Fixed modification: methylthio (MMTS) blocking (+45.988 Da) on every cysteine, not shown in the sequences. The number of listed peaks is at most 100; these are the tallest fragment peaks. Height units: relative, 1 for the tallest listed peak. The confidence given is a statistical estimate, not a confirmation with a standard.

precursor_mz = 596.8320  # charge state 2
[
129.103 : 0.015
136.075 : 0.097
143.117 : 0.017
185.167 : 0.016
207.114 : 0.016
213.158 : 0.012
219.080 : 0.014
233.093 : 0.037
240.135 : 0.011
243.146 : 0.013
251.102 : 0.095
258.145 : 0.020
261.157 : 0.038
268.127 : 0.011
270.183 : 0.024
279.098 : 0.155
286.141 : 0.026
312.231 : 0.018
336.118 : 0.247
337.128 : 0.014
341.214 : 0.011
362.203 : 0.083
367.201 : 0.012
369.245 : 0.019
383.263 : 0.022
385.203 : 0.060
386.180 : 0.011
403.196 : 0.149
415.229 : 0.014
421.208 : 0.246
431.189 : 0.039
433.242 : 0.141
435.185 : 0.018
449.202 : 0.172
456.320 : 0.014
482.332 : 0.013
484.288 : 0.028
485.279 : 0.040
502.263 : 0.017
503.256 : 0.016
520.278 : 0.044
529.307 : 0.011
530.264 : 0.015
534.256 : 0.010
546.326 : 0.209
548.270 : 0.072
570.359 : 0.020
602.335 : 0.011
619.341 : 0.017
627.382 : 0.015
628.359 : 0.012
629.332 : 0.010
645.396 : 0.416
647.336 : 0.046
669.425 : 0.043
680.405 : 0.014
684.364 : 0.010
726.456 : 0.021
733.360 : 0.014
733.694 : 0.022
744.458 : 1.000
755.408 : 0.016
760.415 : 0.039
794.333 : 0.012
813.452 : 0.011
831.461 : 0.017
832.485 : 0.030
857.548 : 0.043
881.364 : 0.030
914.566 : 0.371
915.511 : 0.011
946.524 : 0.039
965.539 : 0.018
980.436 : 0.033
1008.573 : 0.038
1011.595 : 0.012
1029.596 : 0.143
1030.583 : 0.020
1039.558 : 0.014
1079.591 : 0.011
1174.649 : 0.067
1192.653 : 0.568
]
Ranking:
#1 YDGIVVLATNK, 99%
Molecular formula: C54H89N13O17 | Calculated monoisotopic mass: 1191.6499 Da | Matched intensity: 83% | Bond coverage: 9 of 10 | Protein: AAA ATPase, putative (Tb11.01.4940, Q382K0) | Protein's organism: Trypanosoma brucei | Neutral mass: 1191.649 Da
Labelled peaks: y(1)-H2O+ = 129.103, Imm-Y = 136.075, internal-IV-CO = 185.167, internal-IV = 213.158, y(2)-H2O+ = 243.146, a(2)+ = 251.102, y(2)+ = 261.157, internal-GIV = 270.183, b(2)+ = 279.098, internal-DGI = 286.141, internal-IVV = 312.231, b(3)+ = 336.118, b(3)+ isotope = 337.128, y(3)+ = 362.203, internal-GIVV = 369.245, internal-VVLA = 383.263, internal-DGIV = 385.203, y(4)-H2O+ = 415.229, a(4)+ = 421.208, b(4)-H2O+ = 431.189, y(4)+ = 433.242, b(4)+ = 449.202, a(5)+ = 520.278, b(5)-H2O+ = 530.264, y(5)+ = 546.326, b(5)+ = 548.270, a(6)+ = 619.341, y(6)-H2O+ = 627.382, y(6)-NH3+ = 628.359, b(6)-H2O+ = 629.332, y(6)+ = 645.396, b(6)+ = 647.336, y(7)-H2O+ = 726.456, y(7)+ = 744.458, b(7)+ = 760.415, b(8)-H2O+ = 813.452, b(8)+ = 831.461, y(8)+ = 857.548, y(9)+ = 914.566, y(10)-H2O+ = 1011.595, y(10)+ = 1029.596, y(10)+ isotope = 1030.583, precursor+ = 1192.653

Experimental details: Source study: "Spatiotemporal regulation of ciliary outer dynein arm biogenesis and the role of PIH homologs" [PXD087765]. Sample species: Trypanosoma brucei. The study examines how PIH proteins, acting as cytoplasmic assembly factors, contribute to outer dynein arm assembly in Trypanosoma brucei. Proximity labelling (BioID) of four PIH proteins was performed, and cytosolic outer dynein arm complexes were pulled down via YFP-tagged intermediate chain IC1 from wild-type and PIH1D1 RNAi-depleted cells (72 h induction) to identify interactors. The protease here was trypsin. Analysis was carried out on TripleTOF 5600.